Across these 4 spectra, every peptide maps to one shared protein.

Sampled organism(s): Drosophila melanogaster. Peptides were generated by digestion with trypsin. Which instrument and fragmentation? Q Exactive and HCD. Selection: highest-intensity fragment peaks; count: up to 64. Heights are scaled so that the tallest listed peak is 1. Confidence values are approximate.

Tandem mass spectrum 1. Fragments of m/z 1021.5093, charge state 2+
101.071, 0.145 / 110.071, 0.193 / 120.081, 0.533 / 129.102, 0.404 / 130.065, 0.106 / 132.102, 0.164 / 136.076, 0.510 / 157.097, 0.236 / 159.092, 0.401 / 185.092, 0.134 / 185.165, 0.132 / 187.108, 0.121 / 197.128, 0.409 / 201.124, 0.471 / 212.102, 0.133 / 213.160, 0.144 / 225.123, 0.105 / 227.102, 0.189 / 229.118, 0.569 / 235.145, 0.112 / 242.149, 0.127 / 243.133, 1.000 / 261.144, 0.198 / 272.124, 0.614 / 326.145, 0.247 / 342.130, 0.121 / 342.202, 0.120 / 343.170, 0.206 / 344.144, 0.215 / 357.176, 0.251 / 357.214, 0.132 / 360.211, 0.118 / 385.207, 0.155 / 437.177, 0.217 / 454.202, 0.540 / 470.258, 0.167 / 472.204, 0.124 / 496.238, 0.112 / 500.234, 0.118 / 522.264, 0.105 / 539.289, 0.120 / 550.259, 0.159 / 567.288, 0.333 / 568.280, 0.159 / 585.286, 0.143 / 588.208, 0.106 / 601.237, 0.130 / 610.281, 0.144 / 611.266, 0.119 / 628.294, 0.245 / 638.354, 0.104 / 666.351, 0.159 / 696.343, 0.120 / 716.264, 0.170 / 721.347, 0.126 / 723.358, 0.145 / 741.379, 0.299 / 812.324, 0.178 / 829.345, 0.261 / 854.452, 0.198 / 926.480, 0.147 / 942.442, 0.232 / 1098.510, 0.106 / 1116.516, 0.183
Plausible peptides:
1. GVDLDQLLDM[+15.9949]PNNQLVEL, 0.99
Interpreted peaks: immonium Q 101.071 | a2 129.102 | y1 132.102 | b2 157.097 | y2-18 243.133 | y2 261.144 | b3 272.124 | int PNN 326.145 | y3-18 342.202 | int DLD 344.144 | int LDQ 357.176 | a4 357.214 | y3 360.211 | b4 385.207 | int PNNQ 454.202 | int LDQL 470.258 | int DLDQ 472.204 | b5 500.234 | int PNNQL 567.288 | b6-18 610.281 | b6-17 611.266 | b6 628.294 | int PNNQLV 666.351 | b7-18 723.358 | b7 741.379 | b8 854.452 | y8 926.480 | b10-18 1098.510 | b10 1116.516

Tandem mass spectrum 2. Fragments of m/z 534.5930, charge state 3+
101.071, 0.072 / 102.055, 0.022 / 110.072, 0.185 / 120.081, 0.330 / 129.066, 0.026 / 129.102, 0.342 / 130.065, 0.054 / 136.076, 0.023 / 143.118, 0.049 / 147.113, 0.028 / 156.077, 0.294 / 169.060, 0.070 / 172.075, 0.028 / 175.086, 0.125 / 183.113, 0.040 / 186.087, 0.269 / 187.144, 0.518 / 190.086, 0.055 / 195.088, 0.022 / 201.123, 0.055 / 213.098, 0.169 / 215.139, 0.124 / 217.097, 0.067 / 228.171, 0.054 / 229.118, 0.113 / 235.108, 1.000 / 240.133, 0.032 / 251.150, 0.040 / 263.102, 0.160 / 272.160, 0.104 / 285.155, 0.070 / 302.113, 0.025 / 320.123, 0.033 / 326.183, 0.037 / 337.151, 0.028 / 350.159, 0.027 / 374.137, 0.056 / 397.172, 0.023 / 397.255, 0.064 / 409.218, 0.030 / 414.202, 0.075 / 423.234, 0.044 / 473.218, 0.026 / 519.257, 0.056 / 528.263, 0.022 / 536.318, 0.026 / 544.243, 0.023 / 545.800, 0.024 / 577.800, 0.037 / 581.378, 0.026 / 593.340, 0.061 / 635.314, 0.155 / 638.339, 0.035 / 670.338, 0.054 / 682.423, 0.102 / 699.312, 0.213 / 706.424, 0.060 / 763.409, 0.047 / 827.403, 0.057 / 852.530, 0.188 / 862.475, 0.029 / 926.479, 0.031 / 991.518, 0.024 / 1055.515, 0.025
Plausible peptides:
1. DFGQVEVKPEM[+15.9949]IGH, 0.99
Interpreted peaks: immonium Q 101.071 | immonium E 102.055 | immonium H 110.072 | immonium F 120.081 | y1 156.077 | int GQ 186.087 | y2-18 195.088 | int VE-28 201.123 | y2 213.098 | int VK 228.171 | int VE 229.118 | a2 235.108 | b2 263.102 | int GQV 285.155 | b3-18 302.113 | b3 320.123 | y3 326.183 | y6^2 350.159 | int PEM[+15.9949] 374.137 | y4-64 409.218 | y7^2 414.202 | y4 473.218 | y9-18^2 519.257 | y9^2 528.263 | int PEM[+15.9949]IG 544.243 | y10-64^2 545.800 | y10^2 577.800 | y6-64 635.314 | y12-64^2 638.339 | y12^2 670.338 | y6 699.312 | y7-64 763.409 | y7 827.403 | y8-64 862.475 | y8 926.479 | y9-64 991.518 | y9 1055.515

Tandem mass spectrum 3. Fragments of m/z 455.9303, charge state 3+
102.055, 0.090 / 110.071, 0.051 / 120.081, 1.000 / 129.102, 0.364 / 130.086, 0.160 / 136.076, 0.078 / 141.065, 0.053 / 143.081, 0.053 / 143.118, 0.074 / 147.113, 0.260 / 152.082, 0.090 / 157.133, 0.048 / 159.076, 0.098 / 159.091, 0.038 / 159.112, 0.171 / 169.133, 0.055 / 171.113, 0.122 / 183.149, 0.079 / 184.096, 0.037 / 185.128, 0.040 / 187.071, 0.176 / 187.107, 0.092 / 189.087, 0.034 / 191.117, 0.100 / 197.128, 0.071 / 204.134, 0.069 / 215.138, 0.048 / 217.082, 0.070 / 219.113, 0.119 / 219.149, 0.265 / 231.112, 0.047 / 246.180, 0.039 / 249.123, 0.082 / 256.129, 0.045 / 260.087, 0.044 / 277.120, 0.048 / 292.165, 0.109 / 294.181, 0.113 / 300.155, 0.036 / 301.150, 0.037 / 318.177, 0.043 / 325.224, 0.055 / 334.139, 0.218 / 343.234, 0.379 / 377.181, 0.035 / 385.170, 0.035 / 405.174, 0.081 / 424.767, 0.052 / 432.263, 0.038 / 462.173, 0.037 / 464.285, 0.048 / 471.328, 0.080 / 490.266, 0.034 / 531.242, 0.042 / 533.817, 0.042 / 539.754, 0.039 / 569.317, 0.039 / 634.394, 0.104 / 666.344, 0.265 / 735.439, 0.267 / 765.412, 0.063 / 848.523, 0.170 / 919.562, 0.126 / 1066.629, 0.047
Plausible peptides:
1. LGEFALTYKPVK, 0.99
Interpreted peaks: immonium E 102.055 | immonium F 120.081 | y1-18 129.102 | y1-17 130.086 | immonium Y 136.076 | a2 143.118 | y1 147.113 | int AL-28 157.133 | int GE-28 159.076 | int PV-28 169.133 | b2 171.113 | int AL 185.128 | int GE 187.071 | int FA-28 191.117 | int PV 197.128 | int LT 215.138 | int FA 219.113 | y2 246.180 | int EF-28 249.123 | int EF 277.120 | int YK 292.165 | b3 300.155 | y3-18 325.224 | int GEF 334.139 | y3 343.234 | int GEFA 405.174 | y7^2 424.767 | y4 471.328 | int TYKP 490.266 | y9^2 533.817 | y5 634.394 | y6 735.439 | y7 848.523 | y8 919.562 | y9 1066.629

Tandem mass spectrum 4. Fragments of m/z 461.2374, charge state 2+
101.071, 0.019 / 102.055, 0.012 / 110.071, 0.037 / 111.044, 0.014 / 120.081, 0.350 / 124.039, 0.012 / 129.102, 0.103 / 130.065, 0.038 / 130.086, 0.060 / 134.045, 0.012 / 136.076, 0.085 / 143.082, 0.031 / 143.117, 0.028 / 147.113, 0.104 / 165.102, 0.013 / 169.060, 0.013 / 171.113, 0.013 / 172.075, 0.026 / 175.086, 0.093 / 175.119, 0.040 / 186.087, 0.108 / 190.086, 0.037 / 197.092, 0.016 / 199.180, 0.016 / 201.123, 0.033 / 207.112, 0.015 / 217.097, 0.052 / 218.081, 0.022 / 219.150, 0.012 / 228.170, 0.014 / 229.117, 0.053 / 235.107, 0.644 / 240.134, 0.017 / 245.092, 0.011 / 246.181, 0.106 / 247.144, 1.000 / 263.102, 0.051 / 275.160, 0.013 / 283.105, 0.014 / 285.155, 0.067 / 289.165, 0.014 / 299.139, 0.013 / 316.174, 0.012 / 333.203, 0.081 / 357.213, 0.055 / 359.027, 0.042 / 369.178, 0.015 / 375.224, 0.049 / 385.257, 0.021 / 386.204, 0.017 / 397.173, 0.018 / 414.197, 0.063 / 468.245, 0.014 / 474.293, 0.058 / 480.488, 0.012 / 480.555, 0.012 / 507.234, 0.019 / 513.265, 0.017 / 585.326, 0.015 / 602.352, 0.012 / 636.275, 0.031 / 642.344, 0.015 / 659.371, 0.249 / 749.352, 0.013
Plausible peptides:
1. DFGQVEVK, 0.99
Interpreted peaks: immonium Q 101.071 | immonium E 102.055 | immonium F 120.081 | y1-18 129.102 | y1-17 130.086 | y1 147.113 | int GQ 186.087 | int VE-28 201.123 | y2-18 228.170 | int VE 229.117 | a2 235.107 | b2-18 245.092 | y2 246.181 | b2 263.102 | int GQV 285.155 | y3-18 357.213 | y3 375.224 | int GQVE 414.197 | y4 474.293 | y5-17 585.326 | y5 602.352 | y6-17 642.344 | y6 659.371

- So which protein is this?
  40S ribosomal protein S15 (RpS15, Q7JZW2).

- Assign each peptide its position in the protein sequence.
  GVDLDQLLDMPNNQLVEL (22-39), DFGQVEVK (104-111), DFGQVEVKPEMIGH (104-117), LGEFALTYKPVK (119-130).

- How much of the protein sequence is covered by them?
  Of 148 residues, they cover 44 (30%).